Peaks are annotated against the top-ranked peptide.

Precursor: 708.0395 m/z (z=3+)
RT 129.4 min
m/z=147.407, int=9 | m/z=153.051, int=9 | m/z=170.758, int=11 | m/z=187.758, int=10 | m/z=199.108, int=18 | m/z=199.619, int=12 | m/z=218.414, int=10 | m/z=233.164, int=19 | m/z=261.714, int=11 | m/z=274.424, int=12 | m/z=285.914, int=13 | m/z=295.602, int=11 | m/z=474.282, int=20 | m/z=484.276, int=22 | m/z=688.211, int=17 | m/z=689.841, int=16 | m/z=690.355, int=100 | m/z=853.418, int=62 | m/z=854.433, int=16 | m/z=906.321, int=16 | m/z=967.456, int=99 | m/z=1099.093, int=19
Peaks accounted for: 199.108 [PT internal], 233.164 [a2], 474.282 [y3], 484.276 [PTVSV internal], 689.841 [y11²⁺], 690.355 [y5], 853.418 [y6], 967.456 [y7]
Leading candidate: LFPTVSVPSNLNYSEWLR (very likely, 90%)
Chemical formula: C99H148N24O28
Calculated monoisotopic mass: 2121.0895 Da
Error: +3.4 ppm
Share of listed intensity explained: 67%
Cleavages seen: 5 of 17
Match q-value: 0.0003
Measured neutral mass: 2121.097 Da

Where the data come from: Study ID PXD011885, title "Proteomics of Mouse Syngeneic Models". The sample was obtained from Mus musculus. Experimental condition: strain: LLCsr; tumor type: lung cancer; extract: membrane-enriched fraction. Proteins were cut into peptides with trypsin. The spectra come from Q Exactive, and fragmentation was by HCD.